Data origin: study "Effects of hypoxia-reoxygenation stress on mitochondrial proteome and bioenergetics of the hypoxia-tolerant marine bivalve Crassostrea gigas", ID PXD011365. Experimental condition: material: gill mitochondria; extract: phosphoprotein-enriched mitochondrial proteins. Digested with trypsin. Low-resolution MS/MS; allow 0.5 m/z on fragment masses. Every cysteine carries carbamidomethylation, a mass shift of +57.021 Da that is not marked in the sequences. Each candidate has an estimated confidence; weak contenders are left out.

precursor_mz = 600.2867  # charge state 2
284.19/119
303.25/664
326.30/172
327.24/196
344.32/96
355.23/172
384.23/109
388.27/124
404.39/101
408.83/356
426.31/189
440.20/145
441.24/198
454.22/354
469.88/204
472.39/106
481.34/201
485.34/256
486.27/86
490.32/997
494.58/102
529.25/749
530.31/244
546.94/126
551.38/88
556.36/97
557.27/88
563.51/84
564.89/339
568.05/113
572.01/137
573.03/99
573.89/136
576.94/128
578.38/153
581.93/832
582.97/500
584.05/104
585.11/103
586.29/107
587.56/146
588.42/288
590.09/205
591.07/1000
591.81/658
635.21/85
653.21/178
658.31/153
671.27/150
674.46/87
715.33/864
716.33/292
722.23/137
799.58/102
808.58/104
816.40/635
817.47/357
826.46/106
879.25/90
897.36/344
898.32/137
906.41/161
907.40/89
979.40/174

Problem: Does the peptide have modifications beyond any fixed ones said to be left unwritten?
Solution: No reportable modification.

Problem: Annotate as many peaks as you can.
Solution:
ion	m/z
y2 +KR	303.25
y4 +PE	529.25
y5 +E	658.31
y6 +G	715.33
y7 +T	816.40
y7^2	408.83
y8 +Y	979.40
y8^2	490.32
y9^2 +Y	572.01
b3 +GYY	384.23
b4 +T	485.34
b6 +GE	671.27
b8 +PE	897.36
b6-H2O	653.21
b8-H2O	879.25
prec-H2O^2	591.07
b4 M+1	486.27
y4 M+1	530.31
y6 M+1	716.33
y7 M+1	817.47
b8 M+1	898.32

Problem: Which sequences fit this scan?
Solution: GYYTGEPEKR [99%]

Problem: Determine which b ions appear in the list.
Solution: b3, b4, b6 and b8.

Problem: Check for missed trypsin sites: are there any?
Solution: Cleavage was missed after K9, for a total of 1.

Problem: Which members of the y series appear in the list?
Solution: y2, y4, y5, y6, y7, y8 and y9.

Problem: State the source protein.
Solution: Glutathione S-transferase 3, mitochondrial (A0A8W8KKF6), residues 107 to 116.